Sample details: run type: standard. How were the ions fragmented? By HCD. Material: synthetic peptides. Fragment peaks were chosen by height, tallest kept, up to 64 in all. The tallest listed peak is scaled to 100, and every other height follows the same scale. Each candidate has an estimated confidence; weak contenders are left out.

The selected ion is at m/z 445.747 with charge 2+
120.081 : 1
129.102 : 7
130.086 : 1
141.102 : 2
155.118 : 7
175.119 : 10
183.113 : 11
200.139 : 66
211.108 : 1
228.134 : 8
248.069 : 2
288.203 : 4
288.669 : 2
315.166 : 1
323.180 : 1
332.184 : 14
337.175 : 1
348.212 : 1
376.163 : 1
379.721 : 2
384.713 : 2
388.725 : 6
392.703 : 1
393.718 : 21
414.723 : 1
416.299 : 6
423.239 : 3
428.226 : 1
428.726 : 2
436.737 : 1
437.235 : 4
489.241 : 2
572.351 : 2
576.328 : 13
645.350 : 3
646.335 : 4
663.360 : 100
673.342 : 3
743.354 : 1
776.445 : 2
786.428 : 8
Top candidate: NISC[Carbamidomethyl]KIR 0.99
Molecular formula: C36H67N13O11S; Matched intensity: 76%; Residues whose order the peaks leave open: none
Fragment matches:
120.081 : 1 = n/a
129.102 : 7 = n/a
130.086 : 1 = n/a
141.102 : 2 = n/a
155.118 : 7 = n/a
175.119 : 10 = y1
183.113 : 11 = n/a
200.139 : 66 = a2
211.108 : 1 = b2-NH3
228.134 : 8 = b2
248.069 : 2 = internal SC[Carbamidomethyl]
288.203 : 4 = y2
288.669 : 2 = y4 2+
315.166 : 1 = b3
323.180 : 1 = y5-H2O 2+
332.184 : 14 = y5 2+
337.175 : 1 = n/a
348.212 : 1 = n/a
376.163 : 1 = internal SC[Carbamidomethyl]K
379.721 : 2 = y6-H2O 2+
384.713 : 2 = n/a
388.725 : 6 = y6 2+
392.703 : 1 = n/a
393.718 : 21 = n/a
414.723 : 1 = n/a
416.299 : 6 = y3
423.239 : 3 = n/a
428.226 : 1 = n/a
428.726 : 2 = n/a
436.737 : 1 = prec-H2O 2+
437.235 : 4 = prec-NH3 2+
489.241 : 2 = n/a
572.351 : 2 = n/a
576.328 : 13 = y4
645.350 : 3 = y5-H2O
646.335 : 4 = y5-NH3
663.360 : 100 = y5
673.342 : 3 = n/a
743.354 : 1 = n/a
776.445 : 2 = y6
786.428 : 8 = n/a